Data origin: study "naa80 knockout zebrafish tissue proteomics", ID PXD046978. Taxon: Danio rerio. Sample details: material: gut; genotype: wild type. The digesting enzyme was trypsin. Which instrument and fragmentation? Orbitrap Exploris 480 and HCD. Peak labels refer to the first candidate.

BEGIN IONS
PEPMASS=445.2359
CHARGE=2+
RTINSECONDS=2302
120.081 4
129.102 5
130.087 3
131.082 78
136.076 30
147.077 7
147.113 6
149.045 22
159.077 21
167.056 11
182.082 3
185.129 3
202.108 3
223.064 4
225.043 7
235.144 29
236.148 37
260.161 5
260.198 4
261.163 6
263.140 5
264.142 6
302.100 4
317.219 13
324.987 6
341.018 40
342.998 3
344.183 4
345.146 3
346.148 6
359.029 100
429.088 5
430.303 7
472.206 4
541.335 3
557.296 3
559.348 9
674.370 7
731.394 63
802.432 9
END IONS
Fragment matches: 147.113 -> y1; 260.198 -> y2; 317.219 -> y3; 430.303 -> y4; 559.348 -> y5; 674.370 -> y6; 731.394 -> y7; 802.432 -> y8; 159.077 -> b2; 129.102 -> y1-H2O; 130.087 -> y1-NH3; 541.335 -> y5-H2O; 131.082 -> a2; 302.100 -> internal-GDE
Call: SAGDELGLK (99%)
Calculated monoisotopic mass: 888.4553 Da
Precursor error: +2.2 ppm
Matched intensity: 40%
Cleavages seen: 8 of 8
From protein: Solute carrier family 3 member 2a (slc3a2a, F1QSI9)
Protein's organism: Danio rerio
Order not shown by the fragments: none